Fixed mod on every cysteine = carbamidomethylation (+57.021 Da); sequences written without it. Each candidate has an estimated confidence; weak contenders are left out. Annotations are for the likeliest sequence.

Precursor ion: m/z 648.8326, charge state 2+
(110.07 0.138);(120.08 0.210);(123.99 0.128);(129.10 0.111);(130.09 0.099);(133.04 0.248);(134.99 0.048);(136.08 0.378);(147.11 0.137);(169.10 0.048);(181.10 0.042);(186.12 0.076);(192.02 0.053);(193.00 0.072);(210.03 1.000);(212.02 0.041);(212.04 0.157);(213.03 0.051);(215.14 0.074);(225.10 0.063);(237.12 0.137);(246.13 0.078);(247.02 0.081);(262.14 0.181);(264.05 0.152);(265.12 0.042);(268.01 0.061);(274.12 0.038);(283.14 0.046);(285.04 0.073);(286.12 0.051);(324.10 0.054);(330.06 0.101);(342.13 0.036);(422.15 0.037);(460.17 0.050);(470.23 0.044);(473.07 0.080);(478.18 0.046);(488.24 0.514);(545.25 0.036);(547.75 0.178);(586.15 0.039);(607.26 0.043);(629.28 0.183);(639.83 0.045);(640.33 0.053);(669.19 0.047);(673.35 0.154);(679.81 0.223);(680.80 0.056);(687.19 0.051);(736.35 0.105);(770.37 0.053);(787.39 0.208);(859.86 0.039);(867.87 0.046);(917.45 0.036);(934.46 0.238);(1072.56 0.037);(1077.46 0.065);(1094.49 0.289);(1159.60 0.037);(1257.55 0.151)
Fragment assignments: {"147.11": "y1", "1072.56": "y10", "1159.60": "y11", "225.10": "b2", "129.10": "y1-H2O", "130.09": "y1-NH3", "639.83": "precursor-H2O²⁺", "640.33": "precursor-NH3²⁺", "110.07": "immonium H", "136.08": "immonium Y"}
First choice: HSTGSYIAGYLK (90%)
Modifications: none | Calculated mass: 1295.6510 Da | Taxon: Homo sapiens | Neutral mass: 1295.651 Da | Order taken from the database: T3-L11

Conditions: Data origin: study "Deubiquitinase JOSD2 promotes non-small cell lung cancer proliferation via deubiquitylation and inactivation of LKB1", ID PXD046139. The specimen is from Homo sapiens. Sample details: material: cell lysate affinity pull-down. The protease used was trypsin. Fragment spectra were generated by HCD and measured on Q Exactive Plus.